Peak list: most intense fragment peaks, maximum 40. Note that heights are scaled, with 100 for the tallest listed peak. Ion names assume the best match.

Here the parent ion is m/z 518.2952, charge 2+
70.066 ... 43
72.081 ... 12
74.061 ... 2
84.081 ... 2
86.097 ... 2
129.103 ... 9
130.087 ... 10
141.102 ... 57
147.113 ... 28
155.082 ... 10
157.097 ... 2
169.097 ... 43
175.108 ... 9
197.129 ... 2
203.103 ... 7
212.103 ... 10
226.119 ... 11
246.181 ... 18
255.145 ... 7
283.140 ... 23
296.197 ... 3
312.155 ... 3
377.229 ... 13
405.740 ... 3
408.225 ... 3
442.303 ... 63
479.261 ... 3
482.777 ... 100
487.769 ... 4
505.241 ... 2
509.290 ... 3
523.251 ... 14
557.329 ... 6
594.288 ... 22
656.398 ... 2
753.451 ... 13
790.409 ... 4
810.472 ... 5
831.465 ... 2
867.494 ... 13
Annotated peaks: 70.066 [imm P] | 72.081 [imm V] | 84.081 [imm K-NH3] | 129.103 [y(1)-H2O] | 130.087 [y(1)-NH3] | 141.102 [a(2)] | 147.113 [y(1)] | 155.082 [PG internal] | 169.097 [b(2)] | 197.129 [PV internal] | 212.103 [PGG internal] | 226.119 [b(3)] | 246.181 [y(2)] | 255.145 [a(4)] | 283.140 [b(4)] | 296.197 [PVV internal] | 312.155 [PVD internal] | 377.229 [y(7) 2+] | 405.740 [y(8) 2+] | 408.225 [PGGPV internal] | 442.303 [y(4)] | 479.261 [b(6)] | 482.777 [y(10) 2+] | 509.290 [precursor-H2O 2+] | 523.251 [PGGPVD internal] | 557.329 [y(5)] | 594.288 [b(7)] | 656.398 [y(6)] | 753.451 [y(7)] | 790.409 [b(9)] | 810.472 [y(8)] | 867.494 [y(9)]
Best match: APGGPVDPVVK (secure)
Elemental formula: C47H78N12O14
Calculated monoisotopic mass: 1034.5760 Da
Explained intensity: 95%
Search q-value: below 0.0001
Protein match: Aldose reductase (CNAG_05521, J9VWX4)
Residues: 206-216
Protein's organism: Cryptococcus neoformans
Measured neutral mass: 1034.576 Da

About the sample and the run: Taxonomy: Cryptococcus neoformans VNI. Conditions of this sample: strain: clinical isolate 2807 (VNI); material: cytoplasmic protein extract of yeast cells; medium: minimal medium. The proteins underwent trypsin digestion. Source instrument: Q Exactive HF.